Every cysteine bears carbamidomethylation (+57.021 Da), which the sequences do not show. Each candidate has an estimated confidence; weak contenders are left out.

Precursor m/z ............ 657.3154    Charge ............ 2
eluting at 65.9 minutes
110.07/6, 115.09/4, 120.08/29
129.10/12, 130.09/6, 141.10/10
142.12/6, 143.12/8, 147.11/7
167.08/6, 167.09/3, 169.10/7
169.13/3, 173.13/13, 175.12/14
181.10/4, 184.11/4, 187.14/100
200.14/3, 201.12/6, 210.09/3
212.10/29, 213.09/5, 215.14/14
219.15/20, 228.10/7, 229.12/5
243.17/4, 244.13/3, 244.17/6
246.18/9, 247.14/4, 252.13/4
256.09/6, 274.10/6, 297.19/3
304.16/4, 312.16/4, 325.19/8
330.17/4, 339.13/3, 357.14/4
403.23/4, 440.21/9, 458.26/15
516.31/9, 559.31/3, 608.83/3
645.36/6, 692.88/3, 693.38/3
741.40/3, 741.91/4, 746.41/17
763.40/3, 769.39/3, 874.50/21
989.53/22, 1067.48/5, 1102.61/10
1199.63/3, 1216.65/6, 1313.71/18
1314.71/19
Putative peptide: FVGSCGFTPDVK (99%)
Elemental formula: C59H88N14O18S
Calculated monoisotopic mass: 1312.6122 Da
From protein: Transducin beta-like protein 2 (Tbl2, Q9R099)
Location: 239-250
Residues whose order the peaks leave open: F1-V2, G3-C5, G6-F7, P9-D10
Peak identities:
120.08 imm F
219.15 a2
458.26 y4
129.10 y1-H2O
246.18 y2
147.11 y1
130.09 y1-NH3
1067.48 y10
247.14 b2
559.31 y5
763.40 y7
Likely co-fragmented peptide: TLDGTPAPNIDKTELVER, 3+, precursor 657.02. Ions: y1 175.12, b2 215.14, y2 304.16, b3 330.17, y3 403.23, y4 516.31, y5 645.36, y6 746.41, y7 874.50, y8 989.53, y9 1102.61, y10 1216.65, y11 1313.71

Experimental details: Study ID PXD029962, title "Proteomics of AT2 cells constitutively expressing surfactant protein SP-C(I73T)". Sample from Mus musculus. AT2 cells isolated, proteins extracted by MPLEx, reduced, alkylated, trypsin digested, C18 desalted; nanoLC (70 cm C18) on Q Exactive HF-X, data-dependent HCD, label-free. Sample conditions: strain: C57BL/6J; material: isolated lung alveolar type 2 cells; genotype: wild type (WT/CreERT). Enzyme: trypsin. The peptide ions were fragmented by HCD.